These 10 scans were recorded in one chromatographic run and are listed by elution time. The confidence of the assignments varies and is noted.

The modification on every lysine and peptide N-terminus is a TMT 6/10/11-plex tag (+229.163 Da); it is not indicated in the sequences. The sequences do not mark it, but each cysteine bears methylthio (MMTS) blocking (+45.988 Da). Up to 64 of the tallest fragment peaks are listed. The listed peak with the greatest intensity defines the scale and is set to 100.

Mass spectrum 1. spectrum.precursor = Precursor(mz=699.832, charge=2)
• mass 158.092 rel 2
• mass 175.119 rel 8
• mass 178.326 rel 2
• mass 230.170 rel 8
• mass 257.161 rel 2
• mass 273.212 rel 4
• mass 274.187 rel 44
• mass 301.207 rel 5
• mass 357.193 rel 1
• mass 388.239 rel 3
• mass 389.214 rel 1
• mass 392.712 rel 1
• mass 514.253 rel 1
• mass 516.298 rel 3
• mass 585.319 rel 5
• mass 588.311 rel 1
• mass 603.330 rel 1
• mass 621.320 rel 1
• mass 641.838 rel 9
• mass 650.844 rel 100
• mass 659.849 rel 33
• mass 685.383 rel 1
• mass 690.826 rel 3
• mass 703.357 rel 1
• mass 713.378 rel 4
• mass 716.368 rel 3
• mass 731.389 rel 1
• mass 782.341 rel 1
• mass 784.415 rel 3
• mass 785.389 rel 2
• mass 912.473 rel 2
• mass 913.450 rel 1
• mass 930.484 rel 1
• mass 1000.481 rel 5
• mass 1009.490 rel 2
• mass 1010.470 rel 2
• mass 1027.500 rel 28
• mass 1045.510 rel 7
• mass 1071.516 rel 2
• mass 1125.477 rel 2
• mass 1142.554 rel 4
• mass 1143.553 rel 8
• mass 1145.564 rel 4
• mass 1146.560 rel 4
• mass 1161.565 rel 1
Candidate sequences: {"ASQS(+79.97)QAQDVR": 0.99}
Explained peaks: 175.119 y1, 274.187 y2, 389.214 y3, 588.311 y5, 716.368 y6, 301.207 b1, 388.239 b2, 516.298 b3, 1125.477 b8, 158.092 y1-NH3, 257.161 y2-NH3, 785.389 y7-H3PO4, 913.450 y8-H3PO4, 1000.481 y9-H3PO4, 585.319 b4-H3PO4, 713.378 b5-H3PO4, 784.415 b6-H3PO4, 912.473 b7-H3PO4, 1027.500 b8-H3PO4, 273.212 a1, 650.844 precursor-H3PO4 2+, 690.826 precursor-H2O 2+, 230.170 whole tag

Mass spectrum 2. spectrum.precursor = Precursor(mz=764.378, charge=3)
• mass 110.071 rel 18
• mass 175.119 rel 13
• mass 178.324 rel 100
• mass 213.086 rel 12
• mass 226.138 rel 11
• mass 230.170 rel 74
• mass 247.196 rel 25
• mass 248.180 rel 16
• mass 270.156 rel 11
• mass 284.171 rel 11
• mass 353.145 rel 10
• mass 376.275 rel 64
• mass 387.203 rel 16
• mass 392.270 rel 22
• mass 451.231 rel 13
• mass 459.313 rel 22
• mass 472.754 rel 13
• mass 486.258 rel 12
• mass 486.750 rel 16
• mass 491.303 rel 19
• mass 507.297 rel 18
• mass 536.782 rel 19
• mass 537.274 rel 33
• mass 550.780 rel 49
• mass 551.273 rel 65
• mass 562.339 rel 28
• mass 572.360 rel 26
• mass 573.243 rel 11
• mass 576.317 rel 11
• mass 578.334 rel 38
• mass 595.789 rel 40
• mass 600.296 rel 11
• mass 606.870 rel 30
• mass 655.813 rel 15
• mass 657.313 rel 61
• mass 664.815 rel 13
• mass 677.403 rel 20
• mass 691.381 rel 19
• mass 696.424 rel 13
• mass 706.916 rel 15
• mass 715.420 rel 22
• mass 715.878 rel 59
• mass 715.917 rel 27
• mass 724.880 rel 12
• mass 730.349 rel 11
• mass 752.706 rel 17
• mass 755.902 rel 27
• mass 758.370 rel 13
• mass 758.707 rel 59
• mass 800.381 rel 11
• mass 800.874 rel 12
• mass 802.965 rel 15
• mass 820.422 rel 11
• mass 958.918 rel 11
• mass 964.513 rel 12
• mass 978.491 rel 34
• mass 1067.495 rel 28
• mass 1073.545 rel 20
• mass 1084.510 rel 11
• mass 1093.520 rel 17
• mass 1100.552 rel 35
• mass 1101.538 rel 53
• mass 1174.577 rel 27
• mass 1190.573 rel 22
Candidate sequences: {"Q(+0.98)REEQAEPDGTEEADK": 0.95}
Explained peaks: 376.275 y1, 491.303 y2, 562.339 y3, 691.381 y4, 820.422 y5, 978.491 y7, 1093.520 y8, 1190.573 y9, 595.789 y9 2+, 387.203 b4 2+, 451.231 b5 2+, 486.750 b6 2+, 1101.538 b7, 551.273 b7 2+, 657.313 b9 2+, 800.874 b12 2+, 1084.510 b7-NH3, 1073.545 a7, 758.370 precursor-H2O 3+, 230.170 whole tag

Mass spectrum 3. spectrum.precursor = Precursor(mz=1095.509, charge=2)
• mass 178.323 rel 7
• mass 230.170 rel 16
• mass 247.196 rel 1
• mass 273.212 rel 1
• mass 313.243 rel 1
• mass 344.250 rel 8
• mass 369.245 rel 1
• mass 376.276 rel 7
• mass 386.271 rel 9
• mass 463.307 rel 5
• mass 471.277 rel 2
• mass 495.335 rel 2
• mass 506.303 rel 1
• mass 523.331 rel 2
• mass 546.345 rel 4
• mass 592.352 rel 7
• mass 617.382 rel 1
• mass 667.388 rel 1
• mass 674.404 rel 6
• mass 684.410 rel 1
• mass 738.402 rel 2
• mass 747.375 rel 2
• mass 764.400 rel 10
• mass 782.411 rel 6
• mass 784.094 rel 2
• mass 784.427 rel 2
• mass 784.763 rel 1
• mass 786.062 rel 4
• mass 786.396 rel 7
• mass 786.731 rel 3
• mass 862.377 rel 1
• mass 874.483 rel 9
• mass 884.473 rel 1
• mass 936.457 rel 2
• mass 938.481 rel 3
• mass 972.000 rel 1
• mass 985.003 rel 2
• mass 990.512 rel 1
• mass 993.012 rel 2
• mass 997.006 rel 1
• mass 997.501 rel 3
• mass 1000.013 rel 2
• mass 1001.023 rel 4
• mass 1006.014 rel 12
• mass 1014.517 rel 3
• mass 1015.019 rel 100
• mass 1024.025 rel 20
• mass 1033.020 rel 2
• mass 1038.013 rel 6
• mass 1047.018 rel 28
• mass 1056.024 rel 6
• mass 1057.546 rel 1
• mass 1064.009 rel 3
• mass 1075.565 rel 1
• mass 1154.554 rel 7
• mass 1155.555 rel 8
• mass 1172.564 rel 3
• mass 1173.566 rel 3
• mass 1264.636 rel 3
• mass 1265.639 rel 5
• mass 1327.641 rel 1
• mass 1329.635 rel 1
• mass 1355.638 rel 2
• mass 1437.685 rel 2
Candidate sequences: {"RHS(+79.97)GDFGADAQGAM(+15.99)SK at M+1": 0.75}
Explained peaks: 376.276 y1, 463.307 y2, 738.402 y5, 1327.641 y11, 386.271 b1, 523.331 b2, 862.377 b5, 546.345 y3-CH4SO, 617.382 y4-CH4SO, 674.404 y5-CH4SO, 506.303 b2-NH3, 592.352 b3-H3PO4, 764.400 b5-H3PO4, 1154.554 b9-H3PO4, 495.335 a2, 230.170 whole tag, 1155.555 b9-H3PO4 iso1

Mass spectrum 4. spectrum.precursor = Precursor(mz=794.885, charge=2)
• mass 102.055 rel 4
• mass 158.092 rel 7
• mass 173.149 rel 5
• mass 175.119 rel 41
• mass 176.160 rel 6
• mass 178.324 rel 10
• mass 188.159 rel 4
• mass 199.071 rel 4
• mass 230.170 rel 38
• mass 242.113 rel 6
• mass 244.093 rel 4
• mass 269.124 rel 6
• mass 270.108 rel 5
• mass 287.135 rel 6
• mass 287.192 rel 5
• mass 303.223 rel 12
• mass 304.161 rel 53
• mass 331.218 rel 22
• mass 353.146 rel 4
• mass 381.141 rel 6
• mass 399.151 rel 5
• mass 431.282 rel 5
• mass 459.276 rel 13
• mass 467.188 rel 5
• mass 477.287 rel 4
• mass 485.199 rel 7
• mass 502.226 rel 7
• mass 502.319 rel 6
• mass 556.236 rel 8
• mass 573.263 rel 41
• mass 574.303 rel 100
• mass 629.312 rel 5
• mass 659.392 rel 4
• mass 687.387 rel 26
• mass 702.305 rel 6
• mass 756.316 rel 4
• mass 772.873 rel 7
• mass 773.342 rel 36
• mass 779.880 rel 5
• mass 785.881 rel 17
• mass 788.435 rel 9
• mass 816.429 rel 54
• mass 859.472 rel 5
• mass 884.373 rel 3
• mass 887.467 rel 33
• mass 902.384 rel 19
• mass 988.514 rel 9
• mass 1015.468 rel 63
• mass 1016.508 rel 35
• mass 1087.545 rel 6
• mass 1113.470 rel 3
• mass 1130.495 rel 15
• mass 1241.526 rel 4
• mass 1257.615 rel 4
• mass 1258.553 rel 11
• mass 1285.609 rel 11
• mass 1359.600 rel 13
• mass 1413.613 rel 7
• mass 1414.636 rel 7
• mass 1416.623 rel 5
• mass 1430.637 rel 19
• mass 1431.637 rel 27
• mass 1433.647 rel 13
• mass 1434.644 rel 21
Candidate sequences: {"TQDIEAEAS(-18.01)EER": 0.75, "TQDIEAEASE(-18.01)ER": 0.10}
The site of the modification is ambiguous.
Explained peaks (top candidate): 175.119 y1, 304.161 y2, 502.226 y4, 573.263 y5, 702.305 y6, 773.342 y7, 902.384 y8, 1015.468 y9, 1130.495 y10, 1258.553 y11, 331.218 b1, 459.276 b2, 574.303 b3, 687.387 b4, 816.429 b5, 887.467 b6, 1016.508 b7, 1087.545 b8, 1285.609 b10, 158.092 y1-NH3, 287.135 y2-NH3, 485.199 y4-NH3, 556.236 y5-NH3, 756.316 y7-NH3, 884.373 y8-H2O, 1113.470 y10-NH3, 1241.526 y11-NH3, 303.223 a1, 431.282 a2, 659.392 a4, 788.435 a5, 859.472 a6, 988.514 a7, 1257.615 a10, 785.881 precursor-H2O 2+, 199.071 int(S(-18.01)E), 244.093 int(QD), 270.108 int(EAS(-18.01)), 399.151 int(EAS(-18.01)E), 102.055 immonium E, 230.170 whole tag

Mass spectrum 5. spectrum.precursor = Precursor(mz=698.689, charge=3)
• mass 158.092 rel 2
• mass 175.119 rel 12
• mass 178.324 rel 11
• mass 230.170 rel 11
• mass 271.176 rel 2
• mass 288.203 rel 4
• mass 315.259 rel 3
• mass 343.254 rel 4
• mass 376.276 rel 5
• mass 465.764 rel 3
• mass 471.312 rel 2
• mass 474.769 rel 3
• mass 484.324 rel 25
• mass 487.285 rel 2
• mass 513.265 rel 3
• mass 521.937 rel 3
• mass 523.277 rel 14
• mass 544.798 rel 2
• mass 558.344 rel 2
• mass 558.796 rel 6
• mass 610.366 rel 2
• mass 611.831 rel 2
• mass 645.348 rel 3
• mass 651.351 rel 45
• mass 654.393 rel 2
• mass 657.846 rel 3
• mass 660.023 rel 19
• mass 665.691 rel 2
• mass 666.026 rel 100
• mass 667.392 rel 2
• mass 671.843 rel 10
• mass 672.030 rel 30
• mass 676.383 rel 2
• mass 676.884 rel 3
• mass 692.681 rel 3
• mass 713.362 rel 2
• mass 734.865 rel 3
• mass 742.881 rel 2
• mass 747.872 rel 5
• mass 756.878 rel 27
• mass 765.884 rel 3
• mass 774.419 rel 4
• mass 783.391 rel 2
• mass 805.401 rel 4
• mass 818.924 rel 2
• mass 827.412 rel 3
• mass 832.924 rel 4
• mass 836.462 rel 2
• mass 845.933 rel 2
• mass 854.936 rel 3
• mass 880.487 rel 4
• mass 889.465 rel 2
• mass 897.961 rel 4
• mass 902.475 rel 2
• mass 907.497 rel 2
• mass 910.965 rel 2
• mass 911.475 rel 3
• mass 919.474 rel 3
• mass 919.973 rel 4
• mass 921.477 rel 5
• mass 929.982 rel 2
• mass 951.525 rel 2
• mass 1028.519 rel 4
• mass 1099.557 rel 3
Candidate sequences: {"IGASSERDAPQ(+0.98)T(+79.97)SPVLR": 0.90}
Explained peaks: 175.119 y1, 288.203 y2, 484.324 y4, 343.254 b1, 471.312 b3, 558.344 b4, 774.419 b6, 465.764 b7 2+, 523.277 b8 2+, 558.796 b9 2+, 671.843 b11 2+, 158.092 y1-NH3, 271.176 y2-NH3, 654.393 y6-H3PO4, 880.487 y8-H3PO4, 951.525 y9-H3PO4, 611.831 y11-H3PO4 2+, 827.412 y16-H3PO4 2+, 1028.519 b8-NH3, 1099.557 b9-NH3, 713.362 b12-H3PO4 2+, 756.878 b13-H3PO4 2+, 805.401 b14-H3PO4 2+, 854.936 b15-H3PO4 2+, 911.475 b16-H3PO4 2+, 315.259 a1, 666.026 precursor-H3PO4 3+, 692.681 precursor-H2O 3+, 230.170 whole tag

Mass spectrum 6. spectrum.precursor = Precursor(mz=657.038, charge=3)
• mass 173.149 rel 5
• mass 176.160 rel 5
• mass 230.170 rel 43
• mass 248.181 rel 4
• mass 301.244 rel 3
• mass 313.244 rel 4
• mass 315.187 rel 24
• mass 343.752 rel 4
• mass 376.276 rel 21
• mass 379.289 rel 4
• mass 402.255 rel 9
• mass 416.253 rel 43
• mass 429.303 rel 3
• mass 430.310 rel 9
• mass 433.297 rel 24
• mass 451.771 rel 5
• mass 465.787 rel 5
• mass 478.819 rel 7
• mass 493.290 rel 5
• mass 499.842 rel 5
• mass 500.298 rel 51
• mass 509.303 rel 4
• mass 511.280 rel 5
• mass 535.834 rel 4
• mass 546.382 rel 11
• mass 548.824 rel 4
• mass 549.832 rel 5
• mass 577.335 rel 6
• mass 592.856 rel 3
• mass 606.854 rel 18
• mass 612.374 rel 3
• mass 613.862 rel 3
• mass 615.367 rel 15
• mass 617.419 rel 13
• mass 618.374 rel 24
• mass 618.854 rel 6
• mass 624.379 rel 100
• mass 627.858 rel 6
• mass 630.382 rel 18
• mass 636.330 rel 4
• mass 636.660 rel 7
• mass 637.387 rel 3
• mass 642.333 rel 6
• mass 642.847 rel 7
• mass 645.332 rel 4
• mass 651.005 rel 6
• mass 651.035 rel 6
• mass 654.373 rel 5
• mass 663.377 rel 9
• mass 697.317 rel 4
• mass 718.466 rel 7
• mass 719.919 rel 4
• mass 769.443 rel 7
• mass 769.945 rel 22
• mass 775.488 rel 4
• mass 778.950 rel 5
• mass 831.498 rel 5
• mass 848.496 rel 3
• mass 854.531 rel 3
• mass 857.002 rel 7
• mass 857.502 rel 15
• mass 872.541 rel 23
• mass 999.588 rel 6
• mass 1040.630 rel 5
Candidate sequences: {"KEDVS(+79.97)PGTAIGK": 0.99}
Explained peaks: 376.276 y1, 433.297 y2, 546.382 y3, 617.419 y4, 718.466 y5, 775.488 y6, 872.541 y7, 831.498 b3, 416.253 b3 2+, 465.787 b4 2+, 854.531 y7-H2O, 1040.630 y9-H3PO4, 999.588 b5-H3PO4, 500.298 b5-H3PO4 2+, 548.824 b6-H3PO4 2+, 577.335 b7-H3PO4 2+, 627.858 b8-H3PO4 2+, 663.377 b9-H3PO4 2+, 719.919 b10-H3PO4 2+, 624.379 precursor-H3PO4 3+, 651.035 precursor-H2O 3+, 230.170 whole tag

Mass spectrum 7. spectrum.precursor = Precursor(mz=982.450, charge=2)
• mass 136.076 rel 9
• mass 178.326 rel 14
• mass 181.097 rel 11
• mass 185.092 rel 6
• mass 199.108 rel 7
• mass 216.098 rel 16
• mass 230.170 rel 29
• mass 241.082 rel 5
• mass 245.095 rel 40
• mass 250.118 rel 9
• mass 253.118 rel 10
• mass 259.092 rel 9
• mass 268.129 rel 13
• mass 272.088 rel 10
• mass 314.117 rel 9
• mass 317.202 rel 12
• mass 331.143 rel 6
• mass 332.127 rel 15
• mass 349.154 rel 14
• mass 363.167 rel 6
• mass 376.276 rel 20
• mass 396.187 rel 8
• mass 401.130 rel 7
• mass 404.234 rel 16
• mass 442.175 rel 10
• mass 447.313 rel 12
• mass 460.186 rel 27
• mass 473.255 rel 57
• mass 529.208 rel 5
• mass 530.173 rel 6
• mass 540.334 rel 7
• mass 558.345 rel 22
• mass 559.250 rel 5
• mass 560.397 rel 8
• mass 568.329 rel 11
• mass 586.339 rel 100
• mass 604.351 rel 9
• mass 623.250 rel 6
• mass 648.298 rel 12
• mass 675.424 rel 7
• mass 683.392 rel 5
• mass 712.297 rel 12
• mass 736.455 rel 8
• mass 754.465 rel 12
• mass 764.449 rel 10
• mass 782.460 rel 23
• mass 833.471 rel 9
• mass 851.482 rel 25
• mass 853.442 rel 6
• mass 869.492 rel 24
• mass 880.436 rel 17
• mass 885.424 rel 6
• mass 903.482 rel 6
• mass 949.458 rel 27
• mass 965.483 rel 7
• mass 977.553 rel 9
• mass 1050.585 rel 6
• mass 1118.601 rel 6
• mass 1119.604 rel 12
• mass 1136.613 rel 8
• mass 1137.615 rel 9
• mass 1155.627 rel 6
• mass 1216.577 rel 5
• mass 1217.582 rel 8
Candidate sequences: {"SSS(+79.97)LPVSPTSPM(+15.99)SQYA": 0.85}
Explained peaks: 253.118 y2, 712.297 y6, 317.202 b1, 404.234 b2, 880.436 b6, 363.167 y3-H2O, 648.298 y6-CH4SO, 1216.577 y12-CH4SO, 473.255 b3-H3PO4, 586.339 b4-H3PO4, 683.392 b5-H3PO4, 782.460 b6-H3PO4, 869.492 b7-H3PO4, 949.458 b7-H2O, 314.117 int(SPM(+15.99)-H2O), 332.127 int(SPM(+15.99)), 460.186 int(PM(+15.99)SQ), 623.250 int(PM(+15.99)SQY), 136.076 immonium Y, 230.170 whole tag

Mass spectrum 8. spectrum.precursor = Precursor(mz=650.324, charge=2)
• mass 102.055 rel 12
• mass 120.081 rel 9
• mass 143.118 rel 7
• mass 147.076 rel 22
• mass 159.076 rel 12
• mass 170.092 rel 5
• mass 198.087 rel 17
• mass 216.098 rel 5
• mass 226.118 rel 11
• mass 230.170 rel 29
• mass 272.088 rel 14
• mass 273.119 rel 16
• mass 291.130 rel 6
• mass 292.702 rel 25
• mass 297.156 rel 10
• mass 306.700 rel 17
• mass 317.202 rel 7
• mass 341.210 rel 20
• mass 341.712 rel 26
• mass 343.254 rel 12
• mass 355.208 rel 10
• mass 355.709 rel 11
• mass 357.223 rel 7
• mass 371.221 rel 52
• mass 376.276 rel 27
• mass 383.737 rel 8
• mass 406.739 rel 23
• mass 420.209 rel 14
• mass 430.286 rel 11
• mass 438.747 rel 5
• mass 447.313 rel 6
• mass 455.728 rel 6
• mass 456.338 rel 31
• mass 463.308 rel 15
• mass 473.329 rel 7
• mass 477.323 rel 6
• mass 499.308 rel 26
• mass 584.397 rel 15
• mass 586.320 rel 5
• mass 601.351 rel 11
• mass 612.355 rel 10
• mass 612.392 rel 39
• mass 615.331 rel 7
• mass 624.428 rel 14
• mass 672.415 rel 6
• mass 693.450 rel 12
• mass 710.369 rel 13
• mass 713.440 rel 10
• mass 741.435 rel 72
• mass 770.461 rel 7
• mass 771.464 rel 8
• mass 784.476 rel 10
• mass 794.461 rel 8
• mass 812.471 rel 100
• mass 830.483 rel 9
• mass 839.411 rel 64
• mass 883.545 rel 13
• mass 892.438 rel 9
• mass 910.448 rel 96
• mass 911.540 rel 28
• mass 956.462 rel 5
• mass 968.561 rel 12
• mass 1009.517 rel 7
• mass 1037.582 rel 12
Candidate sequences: {"SIS(+79.97)LEAVGSAG": 0.99}
Explained peaks: 147.076 y2, 291.130 y4, 317.202 b1, 430.286 b2, 710.369 b4, 839.411 b5, 910.448 b6, 1009.517 b7, 216.098 y3-H2O, 273.119 y4-H2O, 499.308 b3-H3PO4, 612.392 b4-H3PO4, 741.435 b5-H3PO4, 812.471 b6-H3PO4, 892.438 b6-H2O, 911.540 b7-H3PO4, 968.561 b8-H3PO4, 159.076 int(SA), 102.055 immonium E, 230.170 whole tag

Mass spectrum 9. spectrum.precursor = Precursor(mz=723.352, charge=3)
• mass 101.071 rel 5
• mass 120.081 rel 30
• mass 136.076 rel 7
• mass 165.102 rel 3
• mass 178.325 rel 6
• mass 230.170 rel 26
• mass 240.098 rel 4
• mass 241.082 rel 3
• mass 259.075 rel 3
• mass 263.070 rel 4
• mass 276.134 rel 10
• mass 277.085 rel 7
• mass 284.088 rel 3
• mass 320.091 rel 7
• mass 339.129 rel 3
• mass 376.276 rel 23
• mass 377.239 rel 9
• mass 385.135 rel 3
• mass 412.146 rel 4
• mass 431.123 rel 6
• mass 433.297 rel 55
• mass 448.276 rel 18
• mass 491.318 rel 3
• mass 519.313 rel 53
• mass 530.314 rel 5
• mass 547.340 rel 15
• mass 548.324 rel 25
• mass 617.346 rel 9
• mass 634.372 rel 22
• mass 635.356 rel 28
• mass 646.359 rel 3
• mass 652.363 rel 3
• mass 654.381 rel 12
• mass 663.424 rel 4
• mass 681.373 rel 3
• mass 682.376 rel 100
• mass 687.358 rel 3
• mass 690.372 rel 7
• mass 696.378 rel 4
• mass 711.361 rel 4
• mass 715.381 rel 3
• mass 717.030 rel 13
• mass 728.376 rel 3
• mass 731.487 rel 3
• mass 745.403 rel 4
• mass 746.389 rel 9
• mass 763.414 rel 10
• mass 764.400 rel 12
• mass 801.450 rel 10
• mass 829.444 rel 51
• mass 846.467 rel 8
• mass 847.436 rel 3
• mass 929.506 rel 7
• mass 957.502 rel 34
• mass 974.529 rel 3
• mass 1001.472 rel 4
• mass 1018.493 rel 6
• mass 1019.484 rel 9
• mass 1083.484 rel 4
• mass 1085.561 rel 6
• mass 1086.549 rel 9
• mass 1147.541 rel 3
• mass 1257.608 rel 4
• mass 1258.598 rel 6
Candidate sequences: {"FAAYFQQGDM(+15.99)ESN(+0.98)GK": 0.85, "FAAYFQQGDM(+15.99)ESNGK at M+1": 0.10}
Explained peaks (top candidate): 376.276 y1, 433.297 y2, 548.324 y3, 635.356 y4, 764.400 y5, 1083.484 y8, 377.239 b1, 448.276 b2, 519.313 b3, 682.376 b4, 829.444 b5, 957.502 b6, 1085.561 b7, 1257.608 b9, 530.314 y3-H2O, 617.346 y4-H2O, 746.389 y5-H2O, 847.436 y6-CH4SO, 1019.484 y8-CH4SO, 1147.541 y9-CH4SO, 491.318 a3, 654.381 a4, 801.450 a5, 929.506 a6, 259.075 int(M(+15.99)E-H2O), 263.070 int(DM(+15.99)), 276.134 int(FQ), 277.085 int(M(+15.99)E), 320.091 int(GDM(+15.99)), 101.071 immonium Q, 120.081 immonium F, 136.076 immonium Y, 230.170 whole tag

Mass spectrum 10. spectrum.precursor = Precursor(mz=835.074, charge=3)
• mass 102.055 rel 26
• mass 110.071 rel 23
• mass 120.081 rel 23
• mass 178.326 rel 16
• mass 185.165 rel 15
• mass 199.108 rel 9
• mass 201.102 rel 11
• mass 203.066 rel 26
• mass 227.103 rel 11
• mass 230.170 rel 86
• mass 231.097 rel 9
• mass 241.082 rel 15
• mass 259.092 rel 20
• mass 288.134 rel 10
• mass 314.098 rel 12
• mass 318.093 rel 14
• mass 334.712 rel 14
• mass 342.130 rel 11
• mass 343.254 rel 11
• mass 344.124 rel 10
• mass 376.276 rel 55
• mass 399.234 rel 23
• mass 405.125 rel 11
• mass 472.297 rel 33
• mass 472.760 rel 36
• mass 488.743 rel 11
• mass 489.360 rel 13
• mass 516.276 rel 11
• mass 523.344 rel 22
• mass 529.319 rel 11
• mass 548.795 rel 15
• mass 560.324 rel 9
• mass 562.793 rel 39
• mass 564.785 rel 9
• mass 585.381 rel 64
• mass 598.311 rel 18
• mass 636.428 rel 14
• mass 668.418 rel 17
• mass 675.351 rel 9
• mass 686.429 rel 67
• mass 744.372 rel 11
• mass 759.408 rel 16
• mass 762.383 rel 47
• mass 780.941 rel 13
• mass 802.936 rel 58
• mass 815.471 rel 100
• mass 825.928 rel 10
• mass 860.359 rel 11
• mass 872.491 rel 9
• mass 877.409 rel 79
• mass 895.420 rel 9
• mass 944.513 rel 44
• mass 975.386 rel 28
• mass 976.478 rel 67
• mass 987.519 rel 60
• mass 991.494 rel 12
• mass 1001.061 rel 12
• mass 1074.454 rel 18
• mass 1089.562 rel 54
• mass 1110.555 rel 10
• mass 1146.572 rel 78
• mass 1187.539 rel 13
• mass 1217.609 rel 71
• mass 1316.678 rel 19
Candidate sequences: {"LEITEESDAVLVDKSDS(+79.97)D": 0.95}
Explained peaks: 860.359 y5, 975.386 y6, 1074.454 y7, 1187.539 y8, 343.254 b1, 472.297 b2, 585.381 b3, 686.429 b4, 815.471 b5, 944.513 b6, 1146.572 b8, 1217.609 b9, 1316.678 b10, 1001.061 b14 2+, 203.066 y2-H3PO4, 318.093 y3-H3PO4, 405.125 y4-H3PO4, 762.383 y5-H3PO4, 877.409 y6-H3PO4, 976.478 y7-H3PO4, 488.743 y7-H3PO4 2+, 1089.562 y8-H3PO4, 668.418 b4-H2O, 231.097 int(TE), 241.082 int(EE-H2O), 259.092 int(EE), 560.324 int(DKS), 675.351 int(DKSD), 102.055 immonium E, 230.170 whole tag

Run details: Material from Mus musculus was analysed. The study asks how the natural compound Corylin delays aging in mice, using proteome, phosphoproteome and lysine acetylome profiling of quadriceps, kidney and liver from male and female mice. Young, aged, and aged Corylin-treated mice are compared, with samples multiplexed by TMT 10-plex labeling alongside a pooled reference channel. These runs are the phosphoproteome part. Conditions of this sample: strain: C57BL/6J; material: quadriceps muscle; extract: TiO2 phosphopeptide enrichment (acetyl-lysine flow-through); sex: male; mixed groups: young, aged, aged + Corylin, pooled reference. The enzyme used for digestion was trypsin. Instrument used: Orbitrap Fusion Lumos.